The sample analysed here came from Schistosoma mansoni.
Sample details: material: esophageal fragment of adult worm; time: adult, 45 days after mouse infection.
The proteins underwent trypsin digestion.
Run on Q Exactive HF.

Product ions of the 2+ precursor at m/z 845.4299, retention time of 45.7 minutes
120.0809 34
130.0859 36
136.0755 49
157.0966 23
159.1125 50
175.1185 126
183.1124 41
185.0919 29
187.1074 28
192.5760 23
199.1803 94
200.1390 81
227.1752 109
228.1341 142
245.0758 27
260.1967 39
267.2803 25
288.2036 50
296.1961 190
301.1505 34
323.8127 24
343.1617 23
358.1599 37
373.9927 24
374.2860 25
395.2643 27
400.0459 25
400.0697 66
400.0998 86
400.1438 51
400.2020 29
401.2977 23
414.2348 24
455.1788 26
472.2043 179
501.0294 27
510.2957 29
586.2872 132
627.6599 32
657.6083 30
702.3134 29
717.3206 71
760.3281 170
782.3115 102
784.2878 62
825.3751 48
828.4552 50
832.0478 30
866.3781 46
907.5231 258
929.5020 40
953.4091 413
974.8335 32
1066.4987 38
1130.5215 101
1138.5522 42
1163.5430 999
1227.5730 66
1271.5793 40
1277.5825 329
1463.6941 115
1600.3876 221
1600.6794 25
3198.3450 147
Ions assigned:
ion	m/z
int. SV-CO	159.11
y1+	175.12
int. SV	187.11
a2+	199.18
b2+	227.18
b3-H2O+	296.20
int. SVN	301.15
b4-H2O+	395.26
int. LSVN	414.23
b5-NH3+	510.30
y7+	866.38
y8+	953.41
y9+	1066.50
y10+	1163.54
y11+	1277.58
y13+	1463.69
Assignment: LLSVNPISC[Carbamidomethyl]NTNTTR
Est. probability: 99%
Modified residues: carbamidomethylation on C9 | Precursor mass error: -3.7 ppm | Backbone bonds with an ion: 7 of 14 | Species: Schistosoma mansoni | Neutral mass: 1688.845 Da | Order not fixed by the main ion series: S3-V4, C9-T14